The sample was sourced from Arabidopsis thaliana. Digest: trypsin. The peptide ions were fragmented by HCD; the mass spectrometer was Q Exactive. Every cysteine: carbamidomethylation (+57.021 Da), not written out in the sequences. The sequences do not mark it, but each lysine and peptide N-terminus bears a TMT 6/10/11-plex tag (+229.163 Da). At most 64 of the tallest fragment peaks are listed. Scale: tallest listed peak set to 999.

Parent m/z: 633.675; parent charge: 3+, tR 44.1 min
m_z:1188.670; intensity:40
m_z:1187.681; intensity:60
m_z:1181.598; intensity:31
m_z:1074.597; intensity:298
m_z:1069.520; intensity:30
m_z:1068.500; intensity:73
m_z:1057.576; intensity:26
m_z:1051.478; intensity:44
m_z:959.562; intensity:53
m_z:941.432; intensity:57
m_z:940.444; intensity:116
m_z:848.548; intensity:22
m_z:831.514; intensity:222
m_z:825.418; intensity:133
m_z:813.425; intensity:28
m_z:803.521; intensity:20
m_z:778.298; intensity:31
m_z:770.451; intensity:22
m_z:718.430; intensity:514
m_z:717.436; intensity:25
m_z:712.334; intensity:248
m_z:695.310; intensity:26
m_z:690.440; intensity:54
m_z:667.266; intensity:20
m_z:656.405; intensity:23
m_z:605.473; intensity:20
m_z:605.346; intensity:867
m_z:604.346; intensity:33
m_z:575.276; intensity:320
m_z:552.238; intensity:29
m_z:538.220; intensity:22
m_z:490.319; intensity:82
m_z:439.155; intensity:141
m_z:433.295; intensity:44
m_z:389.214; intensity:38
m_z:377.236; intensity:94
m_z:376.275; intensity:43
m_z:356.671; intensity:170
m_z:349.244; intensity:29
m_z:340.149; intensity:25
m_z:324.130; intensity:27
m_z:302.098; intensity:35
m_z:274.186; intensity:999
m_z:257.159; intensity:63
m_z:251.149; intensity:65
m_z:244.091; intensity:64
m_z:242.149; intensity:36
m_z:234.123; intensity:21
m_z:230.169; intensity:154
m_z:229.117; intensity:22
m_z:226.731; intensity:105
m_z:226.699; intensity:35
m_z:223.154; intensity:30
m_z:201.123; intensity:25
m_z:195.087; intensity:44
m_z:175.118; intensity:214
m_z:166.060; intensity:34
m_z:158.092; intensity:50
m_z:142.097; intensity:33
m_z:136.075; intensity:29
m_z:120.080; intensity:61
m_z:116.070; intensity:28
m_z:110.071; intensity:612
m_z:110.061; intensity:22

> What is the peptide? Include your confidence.
FLDILQDLHGEDVR - 0.99

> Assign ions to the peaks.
[(110.071, "Imm-H"), (120.080, "Imm-F"), (158.092, "y1-NH3"), (175.118, "y1"), (195.087, "internal HG"), (201.123, "internal LD-CO"), (223.154, "internal LH-CO"), (229.117, "internal LD"), (230.169, "whole tag"), (242.149, "internal LQ"), (244.091, "internal QD"), (251.149, "internal LH"), (257.159, "y2-NH3"), (274.186, "y2"), (302.098, "internal GED"), (324.130, "internal HGE"), (349.244, "a1"), (356.671, "y6^2"), (377.236, "b1"), (389.214, "y3"), (439.155, "internal HGED"), (490.319, "b2"), (575.276, "y5"), (605.346, "b3"), (690.440, "a4"), (695.310, "y6-NH3"), (712.334, "y6"), (718.430, "b4"), (803.521, "a5"), (813.425, "b12^2"), (825.418, "y7"), (831.514, "b5"), (940.444, "y8"), (941.432, "y8+i"), (1051.478, "y9-NH3"), (1057.576, "b7-NH3"), (1068.500, "y9"), (1069.520, "y9+i"), (1074.597, "b7"), (1187.681, "b8"), (1188.670, "b8+i")]

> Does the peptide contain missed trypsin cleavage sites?
No missed sites.

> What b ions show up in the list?
b1, b2, b3, b4, b5, b7, b8 and b12.

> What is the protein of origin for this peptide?
Phosphoenolpyruvate carboxylase 2 (PPC2, Q5GM68), residues 41 to 54 (not unique: other genes encoding it, 2).

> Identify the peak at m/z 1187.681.
m/z 1187.681 corresponds to b8, i.e. the first 8 residues (FLDILQDL), charge 1+.